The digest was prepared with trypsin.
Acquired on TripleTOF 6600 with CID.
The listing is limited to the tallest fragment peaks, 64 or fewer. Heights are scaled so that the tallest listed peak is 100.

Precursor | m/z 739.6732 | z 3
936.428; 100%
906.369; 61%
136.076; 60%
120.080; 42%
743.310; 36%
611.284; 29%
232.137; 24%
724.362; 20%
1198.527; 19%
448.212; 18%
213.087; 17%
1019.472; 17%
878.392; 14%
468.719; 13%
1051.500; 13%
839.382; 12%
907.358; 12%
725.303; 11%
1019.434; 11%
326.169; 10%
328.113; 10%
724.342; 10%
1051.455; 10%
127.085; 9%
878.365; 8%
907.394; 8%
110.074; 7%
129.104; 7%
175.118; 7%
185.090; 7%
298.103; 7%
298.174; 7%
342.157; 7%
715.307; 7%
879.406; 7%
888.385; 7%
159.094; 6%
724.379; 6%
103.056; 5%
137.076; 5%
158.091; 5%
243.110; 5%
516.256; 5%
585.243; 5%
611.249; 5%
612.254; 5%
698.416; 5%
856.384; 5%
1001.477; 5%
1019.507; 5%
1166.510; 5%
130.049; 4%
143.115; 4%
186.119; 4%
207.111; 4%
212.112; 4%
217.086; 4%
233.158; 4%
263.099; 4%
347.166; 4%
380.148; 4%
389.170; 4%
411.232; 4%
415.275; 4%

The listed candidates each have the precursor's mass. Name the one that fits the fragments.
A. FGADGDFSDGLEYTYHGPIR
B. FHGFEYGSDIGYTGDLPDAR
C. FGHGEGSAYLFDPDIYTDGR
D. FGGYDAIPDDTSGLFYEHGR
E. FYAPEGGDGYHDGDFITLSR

Pick C, FGHGEGSAYLFDPDIYTDGR.

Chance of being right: 0.99
Peaks accounted for: y8 936.428, b9 906.369, imm(Y) 136.076, imm(F) 120.080, b8 743.310, y5 611.284, y2 232.137, y6 724.362, y10 1198.527, y4 448.212, internal DP 213.087, b10 1019.472, y8++ 468.719, y7 839.382, b8-H2O 725.303, internal PDI 326.169, internal DPD 328.113, y9 1051.455, imm(H) 110.074, y1 175.118, internal DP-CO 185.090, b3 342.157, a8 715.307, y1-NH3 158.091, b6 585.243, b11 1166.510, internal FD 263.099, y3 347.166